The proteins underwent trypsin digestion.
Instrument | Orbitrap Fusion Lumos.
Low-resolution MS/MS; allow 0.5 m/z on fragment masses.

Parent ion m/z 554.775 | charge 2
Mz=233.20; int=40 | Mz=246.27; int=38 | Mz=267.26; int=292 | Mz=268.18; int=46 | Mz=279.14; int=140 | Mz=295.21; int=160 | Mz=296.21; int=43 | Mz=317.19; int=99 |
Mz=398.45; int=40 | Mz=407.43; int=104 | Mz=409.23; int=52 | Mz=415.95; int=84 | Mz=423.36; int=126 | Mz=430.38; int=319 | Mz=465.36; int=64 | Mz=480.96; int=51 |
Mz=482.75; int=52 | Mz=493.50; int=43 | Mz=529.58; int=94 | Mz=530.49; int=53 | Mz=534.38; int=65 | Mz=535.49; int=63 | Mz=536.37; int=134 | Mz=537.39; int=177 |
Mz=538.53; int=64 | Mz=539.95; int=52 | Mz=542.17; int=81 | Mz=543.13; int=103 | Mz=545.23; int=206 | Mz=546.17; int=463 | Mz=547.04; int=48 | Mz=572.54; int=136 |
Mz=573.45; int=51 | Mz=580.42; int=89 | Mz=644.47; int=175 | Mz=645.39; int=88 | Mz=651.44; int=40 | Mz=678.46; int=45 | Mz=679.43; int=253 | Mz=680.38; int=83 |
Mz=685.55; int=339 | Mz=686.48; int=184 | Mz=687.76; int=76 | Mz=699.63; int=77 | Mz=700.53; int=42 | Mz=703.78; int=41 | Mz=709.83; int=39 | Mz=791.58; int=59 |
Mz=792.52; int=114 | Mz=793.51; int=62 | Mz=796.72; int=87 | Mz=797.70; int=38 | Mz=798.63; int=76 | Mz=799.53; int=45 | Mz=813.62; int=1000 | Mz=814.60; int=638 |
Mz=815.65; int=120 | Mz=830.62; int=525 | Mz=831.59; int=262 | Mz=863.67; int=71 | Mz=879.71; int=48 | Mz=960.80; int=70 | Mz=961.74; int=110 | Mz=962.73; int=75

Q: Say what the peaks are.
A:
246.27 → y2
317.19 → y3
430.38 → y4
529.58 → y5
644.47 → y6
830.62 → y7
415.95 → y7++
279.14 → b2
465.36 → b3
580.42 → b4
679.43 → b5
792.52 → b6
651.44 → a5
546.17 → precursor-H2O++
645.39 → y6 isotope
680.38 → b5 isotope
793.51 → b6 isotope
831.59 → y7 isotope

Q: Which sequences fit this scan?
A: YDWDVLAAR
Estimated probability: 0.99

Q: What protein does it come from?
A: SNU114 homolog (SELMODRAFT_231460, D8RFX7), residues 732 to 740.

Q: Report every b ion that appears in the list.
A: b2, b3, b4, b5 and b6.

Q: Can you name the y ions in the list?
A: y2, y3, y4, y5, y6 and y7.